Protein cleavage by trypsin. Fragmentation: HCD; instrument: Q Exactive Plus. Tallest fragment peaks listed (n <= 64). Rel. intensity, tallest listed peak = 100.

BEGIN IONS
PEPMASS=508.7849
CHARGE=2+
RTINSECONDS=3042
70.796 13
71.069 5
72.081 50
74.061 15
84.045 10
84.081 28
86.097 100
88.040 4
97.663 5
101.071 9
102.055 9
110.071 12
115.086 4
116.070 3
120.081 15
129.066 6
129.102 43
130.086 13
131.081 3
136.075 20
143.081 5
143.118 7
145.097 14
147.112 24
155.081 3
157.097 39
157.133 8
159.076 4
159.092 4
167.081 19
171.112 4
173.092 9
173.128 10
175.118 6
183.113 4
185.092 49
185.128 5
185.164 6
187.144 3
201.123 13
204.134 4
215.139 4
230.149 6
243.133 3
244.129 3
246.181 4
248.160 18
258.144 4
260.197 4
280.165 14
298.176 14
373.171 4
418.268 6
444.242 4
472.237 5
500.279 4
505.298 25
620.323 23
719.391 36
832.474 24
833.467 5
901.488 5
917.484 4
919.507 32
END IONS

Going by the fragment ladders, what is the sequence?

At charge 2+, a precursor m/z of 508.7849 gives a neutral mass of 1015.555 Da.

Take water plus a proton (19.018) as the start and read the y series from the C-terminus:
y1 147.112: +128.094 = K
y2 248.160: +101.048 = T
y4 418.268: +170.108 = tentatively A + V, or G + L/I, order unknown
y5 505.298: +87.030 = S
y6 620.323: +115.025 = D
y7 719.391: +99.068 = V
y8 832.474: +113.083 = L/I
y9 919.507: +87.033 = S
From the final y ion to the whole peptide (MH+): 97.06 = P

The b series is read from the N-terminus and starts from a proton (1.007):
b2 185.092: +184.085 = tentatively P + S, order unknown
b3 298.176: +113.084 = L/I

Result: PSLVDS[170.108 Da]TK, incomplete where a mass is shown. Mass does not tell L from I, so L stands for either.

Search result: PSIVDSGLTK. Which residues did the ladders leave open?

Gap 170.108 -> GL (170.106)
Peptide mass: 1015.555 Da (calculated).

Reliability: very strong, 99%
Explained peaks: 147.112 y1, 248.160 y2, 418.268 y4, 505.298 y5, 620.323 y6, 719.391 y7, 832.474 y8, 919.507 y9, 185.092 b2, 298.176 b3, 129.102 y1-18, 130.086 y1-17, 230.149 y2-18, 901.488 y9-18, 167.081 b2-18, 280.165 b3-18, 157.097 a2, 143.118 GL-28 internal, 171.112 GL internal, 173.128 SI-28 internal, 183.113 SI-18 internal, 187.144 LT-28 internal, 201.123 SI internal, 215.139 LT internal, 258.144 SGL internal, 373.171 DSGL internal, 72.081 Imm-V, 74.061 Imm-T, 84.081 Imm-K-17, 86.097 Imm-L/I, 88.040 Imm-D